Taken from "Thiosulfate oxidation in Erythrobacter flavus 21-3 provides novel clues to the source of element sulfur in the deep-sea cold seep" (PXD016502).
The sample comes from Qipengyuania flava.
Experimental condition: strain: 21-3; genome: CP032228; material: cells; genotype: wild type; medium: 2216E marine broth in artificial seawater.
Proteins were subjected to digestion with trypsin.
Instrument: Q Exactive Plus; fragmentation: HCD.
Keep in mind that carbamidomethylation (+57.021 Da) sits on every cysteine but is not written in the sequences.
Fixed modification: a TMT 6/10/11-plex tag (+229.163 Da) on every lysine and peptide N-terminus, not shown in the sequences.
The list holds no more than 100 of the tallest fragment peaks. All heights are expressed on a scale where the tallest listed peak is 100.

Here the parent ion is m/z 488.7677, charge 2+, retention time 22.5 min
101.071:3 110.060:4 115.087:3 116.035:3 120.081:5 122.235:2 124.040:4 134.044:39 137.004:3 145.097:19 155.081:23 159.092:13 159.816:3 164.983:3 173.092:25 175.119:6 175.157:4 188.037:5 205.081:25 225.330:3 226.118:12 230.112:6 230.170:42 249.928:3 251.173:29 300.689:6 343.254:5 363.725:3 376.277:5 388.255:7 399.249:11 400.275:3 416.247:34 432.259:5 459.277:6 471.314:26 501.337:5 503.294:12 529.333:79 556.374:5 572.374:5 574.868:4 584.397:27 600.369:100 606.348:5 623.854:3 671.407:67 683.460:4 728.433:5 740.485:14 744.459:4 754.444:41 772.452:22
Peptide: WIAATAD
Chance of being right: 0.99
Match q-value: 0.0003 | Precursor neutral mass: 975.521 Da
Fragment assignments: 600.369 b3, 529.333 b2, 671.407 b4, 230.170 cleaved tag, 754.444 b5-H2O, 134.044 y1, 416.247 b1, 173.092 int. AT, 205.081 y2, 155.081 int. AT-H2O, 772.452 b5, 145.097 int. AT-CO, 159.092 imm W, 388.255 a1, 572.374 a3, 501.337 a2, 744.459 a5, 116.035 y1-H2O